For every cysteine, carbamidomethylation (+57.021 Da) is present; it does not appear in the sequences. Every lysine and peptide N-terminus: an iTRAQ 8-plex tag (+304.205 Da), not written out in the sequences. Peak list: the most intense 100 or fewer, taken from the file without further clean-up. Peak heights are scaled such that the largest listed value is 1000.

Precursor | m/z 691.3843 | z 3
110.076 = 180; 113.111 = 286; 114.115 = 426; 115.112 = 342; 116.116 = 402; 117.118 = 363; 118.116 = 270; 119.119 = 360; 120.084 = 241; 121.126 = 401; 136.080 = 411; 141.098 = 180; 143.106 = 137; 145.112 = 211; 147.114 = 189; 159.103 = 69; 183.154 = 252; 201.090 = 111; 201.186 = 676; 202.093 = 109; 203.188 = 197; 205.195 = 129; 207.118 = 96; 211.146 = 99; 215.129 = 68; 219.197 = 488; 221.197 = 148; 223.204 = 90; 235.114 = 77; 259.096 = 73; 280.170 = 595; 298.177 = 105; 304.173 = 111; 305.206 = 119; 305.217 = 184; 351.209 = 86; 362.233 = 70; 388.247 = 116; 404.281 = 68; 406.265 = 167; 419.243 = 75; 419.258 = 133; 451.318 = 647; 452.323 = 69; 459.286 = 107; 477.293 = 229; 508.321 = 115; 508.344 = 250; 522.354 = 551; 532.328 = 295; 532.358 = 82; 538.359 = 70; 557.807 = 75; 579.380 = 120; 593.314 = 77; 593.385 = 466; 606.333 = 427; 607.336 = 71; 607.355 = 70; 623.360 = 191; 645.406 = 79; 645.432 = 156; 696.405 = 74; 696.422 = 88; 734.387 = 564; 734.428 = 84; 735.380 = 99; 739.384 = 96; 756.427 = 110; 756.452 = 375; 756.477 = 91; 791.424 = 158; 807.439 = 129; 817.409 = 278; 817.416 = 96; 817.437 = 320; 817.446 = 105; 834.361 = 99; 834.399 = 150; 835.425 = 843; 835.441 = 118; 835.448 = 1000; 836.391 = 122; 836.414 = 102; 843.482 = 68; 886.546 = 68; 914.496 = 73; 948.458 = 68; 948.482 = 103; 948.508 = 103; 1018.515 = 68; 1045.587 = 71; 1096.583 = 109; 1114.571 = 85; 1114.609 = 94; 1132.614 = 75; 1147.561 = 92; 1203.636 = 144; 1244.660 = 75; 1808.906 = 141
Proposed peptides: {"TAEQTPLSALYAAK": "99%"}
Formula: C79[13C]14H154N22[15N]2O28
Error: -22.4 ppm
Intensity explained: 41%
Bonds covered: 12 of 13
Observed mass: 2071.131 Da
Peak labels: 113.111 = reporter, 114.115 = reporter, 115.112 = reporter, 116.116 = reporter, 117.118 = reporter, 118.116 = reporter, 119.119 = reporter, 298.177 = internal-PLS, 406.265 = b1, 451.318 = y1, 452.323 = y1 iso1, 459.286 = b2-H2O, 477.293 = b2, 522.354 = y2, 593.385 = y3, 606.333 = b3, 607.336 = b3 iso1, 734.387 = b4, 756.452 = y4, 817.437 = b5-H2O, 835.448 = b5, 914.496 = b6-H2O, 1045.587 = b7, 1114.609 = b8-H2O, 1132.614 = b8, 1203.636 = b9

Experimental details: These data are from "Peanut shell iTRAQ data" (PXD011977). Taxon: Arachis hypogaea. The sample: run type: fraction series; material: shell; extract: high-pH reversed-phase peptide fraction; itraq channels: mixed treatment conditions. The protein sample was treated with trypsin for digestion. Acquired on TripleTOF 5600.